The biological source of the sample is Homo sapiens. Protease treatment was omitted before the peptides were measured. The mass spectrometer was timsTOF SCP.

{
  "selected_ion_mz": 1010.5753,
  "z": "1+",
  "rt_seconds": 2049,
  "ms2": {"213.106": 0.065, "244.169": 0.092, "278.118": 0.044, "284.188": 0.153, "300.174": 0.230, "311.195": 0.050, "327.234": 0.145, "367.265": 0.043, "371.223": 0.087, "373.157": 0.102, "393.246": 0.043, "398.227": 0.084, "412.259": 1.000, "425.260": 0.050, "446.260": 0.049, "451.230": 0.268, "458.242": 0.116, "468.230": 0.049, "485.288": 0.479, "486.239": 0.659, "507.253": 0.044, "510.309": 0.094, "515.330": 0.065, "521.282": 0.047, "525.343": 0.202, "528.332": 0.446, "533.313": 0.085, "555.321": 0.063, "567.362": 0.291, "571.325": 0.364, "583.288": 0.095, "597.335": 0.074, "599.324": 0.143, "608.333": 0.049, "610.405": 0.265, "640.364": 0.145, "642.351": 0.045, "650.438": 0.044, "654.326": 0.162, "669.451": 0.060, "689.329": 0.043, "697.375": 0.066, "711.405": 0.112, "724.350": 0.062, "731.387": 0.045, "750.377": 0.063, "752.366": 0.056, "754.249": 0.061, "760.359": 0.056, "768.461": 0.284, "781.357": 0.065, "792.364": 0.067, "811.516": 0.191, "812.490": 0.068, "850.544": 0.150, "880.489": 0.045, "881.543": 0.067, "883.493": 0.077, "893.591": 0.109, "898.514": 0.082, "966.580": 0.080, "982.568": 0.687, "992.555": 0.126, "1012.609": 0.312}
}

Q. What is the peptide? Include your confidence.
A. IWADIPAPK
Probability correct: 0.99

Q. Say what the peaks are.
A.
244.17: y2
412.26: y4
525.34: y5
640.36: y6
711.41: y7
300.17: b2
486.24: b4
599.32: b5
468.23: b4-H2O
458.24: a4
571.33: a5
992.56: precursor-H2O
373.16: internal-WAD

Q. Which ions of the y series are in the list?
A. y2, y4, y5, y6 and y7.

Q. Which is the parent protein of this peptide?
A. Alpha-aminoadipic semialdehyde dehydrogenase (ALDH7A1, P49419), residues 101 to 109.

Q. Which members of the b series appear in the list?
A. b2, b4 and b5.

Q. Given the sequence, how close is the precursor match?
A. Since the calculated m/z is 1010.5669, the error works out to +8.3 ppm.